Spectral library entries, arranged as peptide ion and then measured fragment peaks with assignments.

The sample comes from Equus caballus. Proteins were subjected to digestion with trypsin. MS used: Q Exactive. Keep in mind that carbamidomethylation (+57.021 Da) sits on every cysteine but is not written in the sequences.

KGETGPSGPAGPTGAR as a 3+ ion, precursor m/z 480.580
(101.07,6.8%) "AG-28 internal", (112.09,5.8%) "R-17 immonium", (115.09,11.1%), (116.07,8.5%), (120.08,9.0%)
(127.04,10.1%), (127.09,48.8%) "GP-28 internal", (129.07,5.7%) "AG internal", (129.10,24.2%), (141.10,29.9%)
(143.08,4.6%), (143.12,5.0%), (145.05,6.6%), (145.10,13.7%), (155.08,36.8%) "GP internal"
(158.09,14.8%) "y1-17", (159.08,6.5%) "TG internal", (167.08,7.7%) "PS-18 internal", (169.10,15.9%) "b2-17", (171.08,5.1%)
(171.11,8.8%) "PT-28 internal", (175.12,42.1%) "y1", (183.08,4.9%), (185.09,4.8%) "PS internal", (186.12,8.9%) "b2"
(187.07,4.7%) "GE internal", (199.11,4.6%) "PT internal", (224.10,6.7%) "GPS-18 internal", (226.12,9.7%) "GPA internal", (242.11,7.0%) "GPS internal"
(255.15,6.1%), (256.13,7.4%) "TGP internal", (286.15,7.3%) "y3-17", (303.18,26.0%) "y3", (315.17,8.1%) "b3"
(327.17,5.6%) "AGPT internal", (345.22,15.1%), (372.19,4.7%), (387.20,6.4%) "y4-17", (398.20,5.6%) "b4-18"
(404.23,41.8%) "y4", (414.21,5.0%), (455.23,14.3%) "b5-18", (473.24,27.8%) "b5", (483.27,7.1%) "y5-18"
(484.25,9.8%) "y11^2", (501.28,92.9%) "y5", (540.29,4.9%) "y6-18", (541.27,11.6%) "y6-17", (558.30,100.0%) "y6"
(611.32,5.0%) "y7-18", (629.34,64.4%) "y7", (636.38,47.5%), (639.31,18.9%) "b7-18", (647.83,5.1%)
(686.34,6.4%) "a8", (695.38,6.2%), (696.33,32.6%) "b8-18", (714.34,89.6%) "b8", (726.39,26.0%) "y8"
(783.41,6.7%) "y9", (798.43,9.6%), (870.44,6.8%) "y10", (1206.63,5.0%)
Chance of being right: 99%